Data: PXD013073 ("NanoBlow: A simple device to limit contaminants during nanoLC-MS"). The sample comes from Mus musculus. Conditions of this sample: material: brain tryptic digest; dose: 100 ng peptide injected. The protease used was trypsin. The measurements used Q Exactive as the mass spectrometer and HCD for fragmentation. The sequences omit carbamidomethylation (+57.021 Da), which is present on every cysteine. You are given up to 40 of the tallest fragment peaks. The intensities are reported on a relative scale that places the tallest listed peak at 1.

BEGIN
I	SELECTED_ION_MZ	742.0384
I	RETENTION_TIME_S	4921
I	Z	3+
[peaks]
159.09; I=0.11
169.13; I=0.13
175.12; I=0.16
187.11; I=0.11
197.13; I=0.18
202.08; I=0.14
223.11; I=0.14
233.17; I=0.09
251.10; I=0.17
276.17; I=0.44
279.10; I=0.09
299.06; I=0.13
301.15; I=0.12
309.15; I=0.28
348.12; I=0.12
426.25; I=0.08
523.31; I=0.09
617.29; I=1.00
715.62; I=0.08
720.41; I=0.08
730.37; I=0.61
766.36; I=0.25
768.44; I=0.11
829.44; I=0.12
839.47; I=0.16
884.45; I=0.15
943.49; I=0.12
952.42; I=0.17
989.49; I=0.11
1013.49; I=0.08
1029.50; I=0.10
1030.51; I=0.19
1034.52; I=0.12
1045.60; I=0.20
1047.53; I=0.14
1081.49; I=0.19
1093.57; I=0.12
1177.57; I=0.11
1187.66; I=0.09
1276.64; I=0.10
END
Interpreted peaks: 175.12 = y1+; 276.17 = y2+; 617.29 = y5+; 309.15 = y5++; 730.37 = y6+; 829.44 = y7+; 943.49 = y8+; 1030.51 = y9+; 187.11 = b2+; 884.45 = b9+; 1047.53 = b10+; 1013.49 = y9-NH3+; 1029.50 = b10-H2O+; 202.08 = int. SN; 301.15 = int. SNV
Leading candidate: VSQGLNGDLYFSNVLPEDTR - 99%
Mods: none
Error: +5.7 ppm
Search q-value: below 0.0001
From protein: Neuronal cell adhesion molecule (Nrcam, Q810U4)
Position in protein: 188-207
Observed mass: 2223.093 Da
Stretches of unproven order: V1-S2, Q3-L9, P16-D18